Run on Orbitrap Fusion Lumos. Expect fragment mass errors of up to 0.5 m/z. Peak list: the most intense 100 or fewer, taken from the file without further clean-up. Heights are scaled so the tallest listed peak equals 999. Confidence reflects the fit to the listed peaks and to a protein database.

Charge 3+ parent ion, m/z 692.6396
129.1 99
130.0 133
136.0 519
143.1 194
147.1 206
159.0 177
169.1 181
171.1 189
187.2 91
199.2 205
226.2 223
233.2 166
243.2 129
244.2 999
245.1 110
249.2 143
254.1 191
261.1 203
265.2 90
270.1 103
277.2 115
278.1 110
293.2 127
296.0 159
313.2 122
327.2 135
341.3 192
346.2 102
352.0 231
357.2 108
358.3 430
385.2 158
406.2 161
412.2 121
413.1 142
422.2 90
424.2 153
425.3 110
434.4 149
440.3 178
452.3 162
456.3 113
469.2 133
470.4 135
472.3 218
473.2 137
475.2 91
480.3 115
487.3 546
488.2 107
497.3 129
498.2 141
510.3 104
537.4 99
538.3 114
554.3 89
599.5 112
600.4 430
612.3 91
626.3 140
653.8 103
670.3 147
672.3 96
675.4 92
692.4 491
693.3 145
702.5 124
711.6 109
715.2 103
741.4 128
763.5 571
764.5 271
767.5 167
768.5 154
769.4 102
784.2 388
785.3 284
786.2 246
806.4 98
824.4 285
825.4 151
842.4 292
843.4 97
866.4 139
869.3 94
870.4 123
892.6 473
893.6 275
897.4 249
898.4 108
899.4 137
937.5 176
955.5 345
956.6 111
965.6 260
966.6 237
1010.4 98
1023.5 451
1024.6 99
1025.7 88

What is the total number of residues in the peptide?
Peptide length = 17 residues.

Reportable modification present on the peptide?
Yes, modified as follows: phosphorylation on T3.

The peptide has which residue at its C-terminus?
That is lysine (K).

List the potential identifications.
GIT(ph)WGEDTLMEYLENPK - 0.95; or GITWGEDT(ph)LMEYLENPK - 0.05

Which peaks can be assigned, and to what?
y1 = 147.1, y2 = 244.2, y3 = 358.3, y4 = 487.3, y5 = 600.4, y6 = 763.5, y7 = 892.6, y8 = 1023.5, b2 = 171.1, b4 = 538.3, b16^2+ = 965.6, y2-18 = 226.2, y4-18 = 469.2, b5-98 = 497.3, b6-98 = 626.3, b8-98 = 842.4, b9-98 = 955.5, a2 = 143.1, y12^2+ or b7-98 = 741.4, imm(Y) = 136.0, y4 iso1 = 488.2, y6 iso1 = 764.5, b8-98 iso1 = 843.4, y7 iso1 = 893.6, b9-98 iso1 = 956.6, y8 iso1 = 1024.6

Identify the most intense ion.
The ion y2 accounts for m/z 244.2: the last 2 residues (PK), charge 1+.

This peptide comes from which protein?
Cytochrome c, somatic (Cycs, P62897), residues 57 to 73.

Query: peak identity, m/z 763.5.
m/z 763.5 corresponds to y6, i.e. the last 6 residues (YLENPK), charge 1+.